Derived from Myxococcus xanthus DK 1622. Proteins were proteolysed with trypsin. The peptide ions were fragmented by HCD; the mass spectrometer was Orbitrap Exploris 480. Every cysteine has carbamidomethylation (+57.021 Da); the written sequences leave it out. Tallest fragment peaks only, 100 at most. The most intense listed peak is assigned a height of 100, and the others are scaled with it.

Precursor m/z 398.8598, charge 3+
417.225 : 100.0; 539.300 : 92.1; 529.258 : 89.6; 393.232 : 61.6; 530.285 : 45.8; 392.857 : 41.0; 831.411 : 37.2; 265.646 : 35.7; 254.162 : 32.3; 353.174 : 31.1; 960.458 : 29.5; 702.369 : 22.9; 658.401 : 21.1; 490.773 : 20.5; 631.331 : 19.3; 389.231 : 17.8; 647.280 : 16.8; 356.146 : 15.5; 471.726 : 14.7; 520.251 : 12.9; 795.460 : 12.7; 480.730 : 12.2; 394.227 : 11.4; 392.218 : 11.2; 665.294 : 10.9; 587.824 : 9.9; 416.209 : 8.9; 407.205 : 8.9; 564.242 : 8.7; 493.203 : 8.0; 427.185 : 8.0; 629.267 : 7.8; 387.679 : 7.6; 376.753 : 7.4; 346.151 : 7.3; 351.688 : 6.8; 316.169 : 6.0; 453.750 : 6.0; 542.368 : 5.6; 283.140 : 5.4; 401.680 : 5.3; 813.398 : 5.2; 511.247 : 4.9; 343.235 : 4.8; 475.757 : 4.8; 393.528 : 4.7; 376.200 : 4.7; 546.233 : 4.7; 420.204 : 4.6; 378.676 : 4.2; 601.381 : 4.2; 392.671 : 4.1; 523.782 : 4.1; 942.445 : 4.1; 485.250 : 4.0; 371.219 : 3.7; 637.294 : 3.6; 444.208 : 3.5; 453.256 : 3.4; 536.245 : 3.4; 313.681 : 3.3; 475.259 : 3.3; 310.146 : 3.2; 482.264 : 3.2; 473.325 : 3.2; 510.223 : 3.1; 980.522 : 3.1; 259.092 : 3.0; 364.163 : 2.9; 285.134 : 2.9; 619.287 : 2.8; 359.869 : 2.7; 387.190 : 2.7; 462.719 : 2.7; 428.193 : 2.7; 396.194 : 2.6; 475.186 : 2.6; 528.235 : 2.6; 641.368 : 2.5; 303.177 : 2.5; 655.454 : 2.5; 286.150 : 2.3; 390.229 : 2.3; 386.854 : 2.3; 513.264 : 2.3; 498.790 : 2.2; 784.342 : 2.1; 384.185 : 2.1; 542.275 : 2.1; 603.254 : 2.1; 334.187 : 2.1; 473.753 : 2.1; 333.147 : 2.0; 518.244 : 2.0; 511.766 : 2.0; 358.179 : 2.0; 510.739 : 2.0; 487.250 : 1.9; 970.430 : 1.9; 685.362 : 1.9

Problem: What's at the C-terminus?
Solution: That is arginine (R).

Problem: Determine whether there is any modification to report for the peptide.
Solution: No.

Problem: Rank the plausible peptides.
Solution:
* HPEEATHFAR (prob. 0.99)

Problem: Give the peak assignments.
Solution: 530.285 y4, 265.646 y4²⁺, 631.331 y5 +T, 316.169 y5²⁺, 702.369 y6 +A, 351.688 y6²⁺, 831.411 y7 +E, 416.209 y7²⁺, 960.458 y8 +E, 480.730 y8²⁺, 529.258 y9²⁺ +P, 353.174 y9³⁺, 364.163 b3 +HPE, 493.203 b4 +E, 564.242 b5 +A, 665.294 b6 +T, 333.147 b6²⁺, 401.680 b7²⁺ +H, 376.200 y3-NH3, 813.398 y7-H2O, 407.205 y7-H2O²⁺, 942.445 y8-H2O, 471.726 y8-H2O²⁺, 520.251 y9-H2O²⁺, 346.151 b3-H2O, 546.233 b5-H2O, 647.280 b6-H2O, 784.342 b7-H2O, 392.671 b7-H2O²⁺, 536.245 a5, 637.294 a6, 392.857 p-H2O³⁺, 259.092 internal-EE, 285.134 internal-HF, 356.146 internal-PEE, 427.185 internal-PEEA